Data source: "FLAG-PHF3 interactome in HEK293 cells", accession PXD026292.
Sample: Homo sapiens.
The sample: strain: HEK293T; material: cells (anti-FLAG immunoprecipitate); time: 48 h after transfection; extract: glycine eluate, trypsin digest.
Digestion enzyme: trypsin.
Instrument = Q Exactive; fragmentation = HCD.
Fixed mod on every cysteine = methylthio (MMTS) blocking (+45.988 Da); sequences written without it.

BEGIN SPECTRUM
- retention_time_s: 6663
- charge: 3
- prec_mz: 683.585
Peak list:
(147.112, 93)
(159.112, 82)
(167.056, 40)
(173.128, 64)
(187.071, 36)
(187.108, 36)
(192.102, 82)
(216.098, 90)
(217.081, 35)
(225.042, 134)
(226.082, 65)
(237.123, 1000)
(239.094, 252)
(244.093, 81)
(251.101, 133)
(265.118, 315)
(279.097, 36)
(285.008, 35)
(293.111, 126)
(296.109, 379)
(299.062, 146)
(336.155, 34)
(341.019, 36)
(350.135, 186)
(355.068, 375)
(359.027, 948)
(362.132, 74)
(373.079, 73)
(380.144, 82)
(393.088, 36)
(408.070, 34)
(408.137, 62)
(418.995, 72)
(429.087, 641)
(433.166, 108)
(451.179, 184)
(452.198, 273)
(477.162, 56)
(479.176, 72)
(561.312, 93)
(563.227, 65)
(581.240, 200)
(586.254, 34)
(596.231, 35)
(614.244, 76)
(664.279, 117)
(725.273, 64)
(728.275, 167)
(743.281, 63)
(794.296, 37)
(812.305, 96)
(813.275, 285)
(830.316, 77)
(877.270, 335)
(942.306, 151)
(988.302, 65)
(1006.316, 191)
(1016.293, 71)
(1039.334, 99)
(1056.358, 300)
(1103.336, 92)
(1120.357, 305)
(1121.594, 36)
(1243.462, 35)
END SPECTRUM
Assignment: TYADYESVNECM(+15.99)EGVCK (confident, 99%)
Explained intensity: 63%; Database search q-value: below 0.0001; Protein match: Enhancer of rudimentary homolog (ERH, P84090); Residues: 18-34; Protein's organism: Homo sapiens; Precursor neutral mass: 2047.733 Da; Residues whose order the peaks leave open: T1-Y2, G14-V15
Assigned peaks: 237.123 = a2 | 296.109 = y2 | 877.270 = y7 | 265.118 = b2 | 1120.357 = y9 | 1056.358 = y9-CH4SO | 813.275 = y7-CH4SO | 452.198 = y4 | 581.240 = y5 | 1006.316 = y8 | 350.135 = int(YAD) | 451.179 = b4 | 728.275 = y6 | 251.101 = int(DY-CO) | 293.111 = int(YE) | 664.279 = y6-CH4SO | 433.166 = b4-H2O | 812.305 = b7-H2O | 147.112 = y1 | 1103.336 = y9-NH3 | 216.098 = int(NE-CO) | 380.144 = int(YES) | 159.112 = int(SV-CO) | 244.093 = int(NE) | 830.316 = b7 | 614.244 = b5 | 362.132 = int(YES-H2O) | 479.176 = int(ADYE) | 563.227 = y5-H2O | 226.082 = int(NE-H2O) | 988.302 = y8-H2O | 725.273 = b6-H2O | 743.281 = b6 | 408.137 = int(DYE) | 279.097 = int(DY) | 187.108 = int(SV) | 187.071 = int(AD) | 393.088 = int(NEC) | 596.231 = b5-H2O | 217.081 = int(ES) | 336.155 = b3